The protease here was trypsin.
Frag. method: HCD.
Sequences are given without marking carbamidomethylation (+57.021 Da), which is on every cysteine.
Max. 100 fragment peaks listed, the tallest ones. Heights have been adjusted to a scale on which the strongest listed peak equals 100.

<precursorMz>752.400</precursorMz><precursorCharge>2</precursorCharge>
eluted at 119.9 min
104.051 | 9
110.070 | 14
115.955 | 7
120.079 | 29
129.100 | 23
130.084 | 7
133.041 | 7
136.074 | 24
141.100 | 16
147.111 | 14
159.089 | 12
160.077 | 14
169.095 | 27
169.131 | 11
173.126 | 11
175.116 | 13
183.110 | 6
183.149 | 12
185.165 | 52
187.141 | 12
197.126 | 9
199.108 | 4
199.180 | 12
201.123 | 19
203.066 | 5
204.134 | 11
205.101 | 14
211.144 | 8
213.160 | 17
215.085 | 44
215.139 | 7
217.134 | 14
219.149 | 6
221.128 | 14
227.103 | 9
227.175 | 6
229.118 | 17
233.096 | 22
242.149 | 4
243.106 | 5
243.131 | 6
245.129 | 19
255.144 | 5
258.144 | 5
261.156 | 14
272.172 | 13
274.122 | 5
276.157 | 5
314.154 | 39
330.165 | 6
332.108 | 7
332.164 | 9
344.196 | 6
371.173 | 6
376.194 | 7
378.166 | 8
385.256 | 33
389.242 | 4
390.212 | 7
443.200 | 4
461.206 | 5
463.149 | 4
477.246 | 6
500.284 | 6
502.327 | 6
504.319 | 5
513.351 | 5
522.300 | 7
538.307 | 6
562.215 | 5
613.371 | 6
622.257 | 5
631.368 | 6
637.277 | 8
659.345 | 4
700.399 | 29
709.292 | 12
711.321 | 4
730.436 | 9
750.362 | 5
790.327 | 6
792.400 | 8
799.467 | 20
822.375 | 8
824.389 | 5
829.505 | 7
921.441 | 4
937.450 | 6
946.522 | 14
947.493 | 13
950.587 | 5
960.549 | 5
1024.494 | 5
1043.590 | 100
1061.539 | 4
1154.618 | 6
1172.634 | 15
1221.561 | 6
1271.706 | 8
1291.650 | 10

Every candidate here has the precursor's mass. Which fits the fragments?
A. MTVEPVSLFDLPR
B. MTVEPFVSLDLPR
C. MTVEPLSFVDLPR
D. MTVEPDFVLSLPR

Select B (MTVEPFVSLDLPR).

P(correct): 0.99
Peak labels:
imm M	104.051
imm F	120.079
y1	175.116
a2	205.101
b2-18	215.085
b2	233.096
y2-17	255.144
y2	272.172
b3-18	314.154
int(TVE)	330.165
b3	332.164
int(PFV)	344.196
y3	385.256
b4-18	443.200
b4	461.206
y4	500.284
y9^2	522.300
y5	613.371
y6	700.399
y7	799.467
y9	1043.590
y10-18	1154.618
y10	1172.634
y11	1271.706